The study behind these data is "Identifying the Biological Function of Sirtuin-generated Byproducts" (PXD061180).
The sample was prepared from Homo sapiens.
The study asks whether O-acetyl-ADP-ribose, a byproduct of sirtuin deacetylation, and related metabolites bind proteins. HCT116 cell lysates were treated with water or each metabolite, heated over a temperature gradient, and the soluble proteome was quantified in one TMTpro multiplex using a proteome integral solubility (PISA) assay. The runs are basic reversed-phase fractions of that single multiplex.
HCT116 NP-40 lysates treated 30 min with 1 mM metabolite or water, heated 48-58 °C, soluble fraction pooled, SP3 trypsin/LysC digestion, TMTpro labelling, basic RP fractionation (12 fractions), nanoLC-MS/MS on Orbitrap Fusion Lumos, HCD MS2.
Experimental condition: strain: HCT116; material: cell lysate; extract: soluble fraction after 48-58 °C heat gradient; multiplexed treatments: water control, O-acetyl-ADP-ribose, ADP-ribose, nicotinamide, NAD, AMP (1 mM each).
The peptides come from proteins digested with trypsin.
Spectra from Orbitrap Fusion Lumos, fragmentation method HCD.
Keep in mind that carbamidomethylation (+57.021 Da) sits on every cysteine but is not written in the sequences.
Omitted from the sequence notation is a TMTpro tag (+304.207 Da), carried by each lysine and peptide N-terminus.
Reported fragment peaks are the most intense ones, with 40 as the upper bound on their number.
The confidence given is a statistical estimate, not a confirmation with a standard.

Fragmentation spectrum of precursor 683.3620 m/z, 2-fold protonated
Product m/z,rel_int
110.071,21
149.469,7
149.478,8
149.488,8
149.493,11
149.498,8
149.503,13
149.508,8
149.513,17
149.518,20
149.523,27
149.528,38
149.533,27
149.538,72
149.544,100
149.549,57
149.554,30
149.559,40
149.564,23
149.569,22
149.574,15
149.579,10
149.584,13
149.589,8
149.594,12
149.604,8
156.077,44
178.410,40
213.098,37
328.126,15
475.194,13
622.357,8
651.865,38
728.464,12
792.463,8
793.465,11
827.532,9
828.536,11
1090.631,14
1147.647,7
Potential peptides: {"GM(ox)LLGVFDGH": 0.99}
PTMs: oxidation on M2; Molecular formula: C55[13C]7H97N13[15N]2O17S; Calculated mass: 1364.7083 Da; Share of listed intensity explained: 19%; Bonds covered: 6 of 9; Protein match: [Pyruvate dehydrogenase [acetyl-transferring]]-phosphatase 1, mitochondrial (PDP1, Q9P0J1); Protein positions: 137-146; Taxon: Homo sapiens; Neutral mass: 1364.709 Da; Termini: one end was not made by the enzyme
Matched peaks: immonium H = 110.071 | y1 = 156.077 | y2 = 213.098 | y3 = 328.126 | y4 = 475.194 | b3 = 622.357 | b5-CH4SO = 728.464 | b5 = 792.463 | b6-CH4SO = 827.532